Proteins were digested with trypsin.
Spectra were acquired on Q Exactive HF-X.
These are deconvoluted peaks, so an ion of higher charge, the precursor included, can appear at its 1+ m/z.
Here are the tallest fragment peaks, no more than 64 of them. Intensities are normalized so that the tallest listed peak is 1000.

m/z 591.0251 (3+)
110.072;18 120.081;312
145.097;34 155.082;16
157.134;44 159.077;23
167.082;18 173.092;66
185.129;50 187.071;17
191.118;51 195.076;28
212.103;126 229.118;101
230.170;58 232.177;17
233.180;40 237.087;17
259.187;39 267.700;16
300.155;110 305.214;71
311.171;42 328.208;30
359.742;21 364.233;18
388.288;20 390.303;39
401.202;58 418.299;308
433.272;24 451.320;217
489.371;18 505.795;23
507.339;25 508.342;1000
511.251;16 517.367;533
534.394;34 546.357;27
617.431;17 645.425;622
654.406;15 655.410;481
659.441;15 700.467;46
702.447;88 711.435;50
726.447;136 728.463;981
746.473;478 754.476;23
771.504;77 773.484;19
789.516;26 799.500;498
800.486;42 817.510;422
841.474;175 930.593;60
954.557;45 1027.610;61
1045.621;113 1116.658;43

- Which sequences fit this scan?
  [TMTpro]-LVQTALDAFGK[TMTpro], 0.99

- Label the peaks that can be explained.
  immonium F	120.081
int TA-CO	145.097
int TA-H2O	155.082
int AL-CO	157.134
int DA-CO	159.077
int TA	173.092
int AL	185.129
int DA	187.071
int LD	229.118
int ALD	300.155
cleaved tag	305.214
y3²⁺	328.208
a1	390.303
int TALD	401.202
b1	418.299
y1	451.320
a2	489.371
y2	508.342
b2	517.367
a3	617.431
b3	645.425
y3	655.410
y4	726.447
b4-H2O	728.463
b4	746.473
a5	789.516
b5-H2O	799.500
b5-NH3	800.486
b5	817.510
y5	841.474
b6	930.593
y6	954.557
b7-H2O	1027.610
b7	1045.621
b8	1116.658